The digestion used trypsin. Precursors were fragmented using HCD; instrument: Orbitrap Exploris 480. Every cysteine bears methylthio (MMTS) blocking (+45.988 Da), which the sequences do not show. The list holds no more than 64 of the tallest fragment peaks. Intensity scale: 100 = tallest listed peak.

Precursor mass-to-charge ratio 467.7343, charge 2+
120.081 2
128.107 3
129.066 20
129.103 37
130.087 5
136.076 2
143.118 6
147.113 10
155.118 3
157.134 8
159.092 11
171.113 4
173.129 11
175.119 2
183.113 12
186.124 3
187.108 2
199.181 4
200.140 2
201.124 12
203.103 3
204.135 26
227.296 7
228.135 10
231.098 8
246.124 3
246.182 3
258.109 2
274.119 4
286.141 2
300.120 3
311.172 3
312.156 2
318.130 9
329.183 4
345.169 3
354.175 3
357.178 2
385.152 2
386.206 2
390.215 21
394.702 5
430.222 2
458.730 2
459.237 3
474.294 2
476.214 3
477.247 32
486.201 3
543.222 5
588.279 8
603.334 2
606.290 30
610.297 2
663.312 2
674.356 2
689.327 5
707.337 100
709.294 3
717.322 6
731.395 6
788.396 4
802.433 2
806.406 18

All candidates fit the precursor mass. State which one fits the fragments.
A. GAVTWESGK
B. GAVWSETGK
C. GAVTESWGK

C.

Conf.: 0.99
Fragment annotation:
147.113,y1
204.135,y2
390.215,y3
477.247,y4
606.290,y5
707.337,y6
354.175,y6²⁺
806.406,y7
129.066,b2
228.135,b3
329.183,b4
129.103,y1-H2O
130.087,y1-NH3
186.124,y2-H2O
187.108,y2-NH3
459.237,y4-H2O
588.279,y5-H2O
689.327,y6-H2O
345.169,y6-H2O²⁺
788.396,y7-H2O
394.702,y7-H2O²⁺
430.222,y8-H2O²⁺
311.172,b4-H2O
200.140,a3
458.730,precursor-H2O²⁺
143.118,internal-AV-CO
171.113,internal-AV
173.129,internal-VT-CO
183.113,internal-VT-H2O
201.124,internal-VT
203.103,internal-TE-CO
231.098,internal-TE
246.124,internal-SW-CO
274.119,internal-SW
300.120,internal-TES-H2O
318.130,internal-TES
159.092,W immonium